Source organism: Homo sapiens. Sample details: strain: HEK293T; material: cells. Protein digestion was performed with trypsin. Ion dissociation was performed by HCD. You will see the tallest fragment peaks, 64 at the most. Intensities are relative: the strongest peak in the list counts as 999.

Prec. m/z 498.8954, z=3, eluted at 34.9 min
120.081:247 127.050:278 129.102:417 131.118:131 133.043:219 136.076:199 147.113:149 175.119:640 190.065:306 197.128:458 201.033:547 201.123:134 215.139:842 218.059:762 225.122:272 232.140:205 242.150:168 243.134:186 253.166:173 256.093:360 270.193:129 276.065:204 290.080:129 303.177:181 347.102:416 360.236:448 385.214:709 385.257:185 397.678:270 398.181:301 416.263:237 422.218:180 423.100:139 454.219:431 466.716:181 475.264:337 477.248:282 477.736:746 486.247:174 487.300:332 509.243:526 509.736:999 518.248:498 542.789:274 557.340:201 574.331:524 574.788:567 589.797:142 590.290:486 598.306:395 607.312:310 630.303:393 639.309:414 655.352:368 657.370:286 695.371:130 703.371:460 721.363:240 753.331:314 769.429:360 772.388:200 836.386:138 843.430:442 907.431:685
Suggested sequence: GC(cam)EIQGM(ox)LDDKGR (99%)
PTMs: carbamidomethylation on C2 and oxidation on M7; Elemental formula: C58H99N19O23S2; Error: +2.7 ppm; Bonds covered: 10 of 12; Source protein: RNA helicase aquarius (AQR, O60306); Organism: Homo sapiens; Neutral mass: 1493.664 Da; Stretches of unproven order: G1-C2, G6-M7
Ions assigned:
- 509.74: y9-NH3^2
- 218.06: b2
- 907.43: y8
- 175.12: y1
- 574.79: y10^2
- 509.24: y9-H2O^2
- 518.25: y9^2
- 590.29: y5
- 703.37: y6
- 360.24: y3
- 843.43: y8-CH4SO
- 454.22: y8^2
- 347.10: b3
- 639.31: y11^2
- 630.30: y11-H2O^2
- 475.26: y4
- 607.31: y11-CH4SO^2
- 190.07: a2
- 542.79: y10-CH4SO^2
- 133.04: imm. C(cam)
- 232.14: y2
- 422.22: y8-CH4SO^2
- 486.25: y9-CH4SO^2